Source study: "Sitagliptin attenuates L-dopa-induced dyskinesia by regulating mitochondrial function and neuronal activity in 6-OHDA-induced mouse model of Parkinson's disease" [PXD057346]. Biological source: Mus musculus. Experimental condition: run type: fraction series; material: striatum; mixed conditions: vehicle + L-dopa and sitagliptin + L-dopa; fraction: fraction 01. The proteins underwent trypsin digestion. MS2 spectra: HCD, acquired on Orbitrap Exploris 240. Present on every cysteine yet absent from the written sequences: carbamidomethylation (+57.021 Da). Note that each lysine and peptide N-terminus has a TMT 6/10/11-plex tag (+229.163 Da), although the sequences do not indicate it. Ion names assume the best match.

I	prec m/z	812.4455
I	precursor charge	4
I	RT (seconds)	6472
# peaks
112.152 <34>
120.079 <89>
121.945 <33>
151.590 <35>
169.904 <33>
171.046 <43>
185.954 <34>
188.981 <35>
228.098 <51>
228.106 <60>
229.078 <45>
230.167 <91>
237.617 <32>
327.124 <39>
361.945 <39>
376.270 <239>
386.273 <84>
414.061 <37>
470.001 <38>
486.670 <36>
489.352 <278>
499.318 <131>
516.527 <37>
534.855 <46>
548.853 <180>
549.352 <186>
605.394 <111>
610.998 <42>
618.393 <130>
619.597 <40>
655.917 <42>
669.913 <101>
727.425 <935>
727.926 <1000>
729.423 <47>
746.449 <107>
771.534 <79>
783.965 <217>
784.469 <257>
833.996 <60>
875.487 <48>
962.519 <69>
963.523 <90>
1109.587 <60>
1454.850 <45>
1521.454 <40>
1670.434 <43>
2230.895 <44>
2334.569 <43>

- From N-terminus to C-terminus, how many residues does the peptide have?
  The peptide has 22 residues.

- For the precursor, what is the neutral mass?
  Subtract 1.00728 from the m/z and multiply the result by 4: 3245.753 Da.

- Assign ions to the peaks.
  [(376.270, "y1 +K"), (489.352, "y2 +L"), (618.393, "y3 +E"), (746.449, "y4 +Q"), (875.487, "y5 +E"), (962.519, "y6 +S"), (1109.587, "y7 +F"), (771.534, "b3 +KLA"), (386.273, "b3++"), (499.318, "b5++ +PE"), (548.853, "b6++ +V"), (605.394, "b7++ +L"), (669.913, "b8++ +E"), (727.425, "b9++ +D"), (783.965, "b10++ +L"), (729.423, "y4-NH3"), (120.079, "F immonium"), (230.167, "whole tag"), (549.352, "b6++ isotope"), (727.926, "b9++ isotope"), (784.469, "b10++ isotope")]

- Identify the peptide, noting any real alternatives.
  KLAPEVLEDLVQNTEFSEQELK [high]

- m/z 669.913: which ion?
  The identity of the m/z 669.913 peak is b8++: the first 8 residues (KLAPEVLE), charge 2+.

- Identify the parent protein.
  Hippocalcin-like protein 4 (Hpcal4, Q8BGZ1), residues 7 to 28.

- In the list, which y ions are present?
  y1, y2, y3, y4, y5, y6 and y7.

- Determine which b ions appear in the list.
  b3, b5, b6, b7, b8, b9 and b10.